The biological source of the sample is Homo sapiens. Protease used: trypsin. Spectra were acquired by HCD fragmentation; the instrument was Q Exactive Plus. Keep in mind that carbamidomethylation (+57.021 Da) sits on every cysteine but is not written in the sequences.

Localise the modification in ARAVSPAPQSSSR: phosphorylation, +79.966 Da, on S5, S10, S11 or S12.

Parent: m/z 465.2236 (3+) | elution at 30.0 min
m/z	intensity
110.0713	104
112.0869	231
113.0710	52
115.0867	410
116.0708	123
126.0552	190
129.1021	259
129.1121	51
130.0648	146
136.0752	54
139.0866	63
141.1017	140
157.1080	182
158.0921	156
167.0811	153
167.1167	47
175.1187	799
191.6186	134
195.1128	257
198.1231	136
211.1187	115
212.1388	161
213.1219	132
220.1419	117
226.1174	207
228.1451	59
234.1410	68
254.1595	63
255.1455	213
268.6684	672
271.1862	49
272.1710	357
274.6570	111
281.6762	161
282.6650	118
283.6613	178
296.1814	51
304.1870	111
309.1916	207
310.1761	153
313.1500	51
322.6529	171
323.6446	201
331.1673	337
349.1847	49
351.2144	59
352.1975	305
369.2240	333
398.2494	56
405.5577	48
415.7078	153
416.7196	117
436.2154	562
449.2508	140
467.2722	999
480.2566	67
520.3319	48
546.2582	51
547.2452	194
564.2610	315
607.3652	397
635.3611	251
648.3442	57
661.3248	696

The modification is on S5: ARAVS[Phospho]PAPQSSSR. y4 at 436.2154 and y6 at 661.3248 will fit S5 but will not fit S10. There is a fit between y3 at 349.1847, y4 at 436.2154 and y6 at 661.3248 and S5, and none between y3 at 349.1847, y4 at 436.2154 and y6 at 661.3248 and S11. The observation of y3 at 349.1847, y4 at 436.2154 and y6 at 661.3248 is consistent with S5 and inconsistent with S12.

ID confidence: almost certain, 99%
Peaks accounted for: immonium R-NH3 112.0869, immonium R 129.1121, y1-H2O 157.1080, y1-NH3 158.0921, y1 175.1187, b2-NH3 211.1187, b2 228.1451, b5-H3PO4 2+ 234.1410, a3 271.1862, b6-H3PO4 2+ 282.6650, int PQS 313.1500, b6-H2O 2+ 322.6529, y6 2+ 331.1673, y3 349.1847, b4 398.2494, y4 436.2154, b5-H3PO4 467.2722, y5-H2O 546.2582, b5-H2O 547.2452, b7-H3PO4 635.3611, y6 661.3248